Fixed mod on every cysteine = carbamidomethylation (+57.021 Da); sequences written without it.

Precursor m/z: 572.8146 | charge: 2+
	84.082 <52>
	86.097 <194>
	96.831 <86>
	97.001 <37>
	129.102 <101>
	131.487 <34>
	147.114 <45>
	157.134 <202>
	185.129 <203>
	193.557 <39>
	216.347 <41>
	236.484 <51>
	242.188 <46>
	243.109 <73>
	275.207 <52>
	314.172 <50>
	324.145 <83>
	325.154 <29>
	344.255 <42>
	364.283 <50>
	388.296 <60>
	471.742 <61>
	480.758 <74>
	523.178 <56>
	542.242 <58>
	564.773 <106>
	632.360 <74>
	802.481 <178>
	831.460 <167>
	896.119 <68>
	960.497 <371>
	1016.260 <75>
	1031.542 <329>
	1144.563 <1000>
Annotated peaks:
ion	m/z
y1+	147.114
y2+	275.207
y3+	388.296
y5+	632.360
y7+	831.460
y8+	960.497
y8++	480.758
y9+	1031.542
b2+	185.129
b3+	314.172
y1-H2O+	129.102
y8-H2O++	471.742
a2+	157.134
internal LK	242.188
imm. K-NH3	84.082
imm. L/I	86.097
Peptide call: LAEAQDELKK 0.99
Chemical formula: C49H85N13O18 | Precursor error: +1.0 ppm | Explained intensity: 50% | Neutral mass: 1143.615 Da | Stretches of unproven order: A4-Q5, D6-E7

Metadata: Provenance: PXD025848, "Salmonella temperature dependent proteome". Species sampled: Salmonella enterica subsp. enterica serovar Typhimurium str. 14028S. Sample details: strain: 14028s (NCTC 12023); genotype: wild type; material: whole cell lysate; treatment: growth temperature 20 °C; medium: LB medium. The enzyme used for digestion was trypsin. The data come from Q Exactive.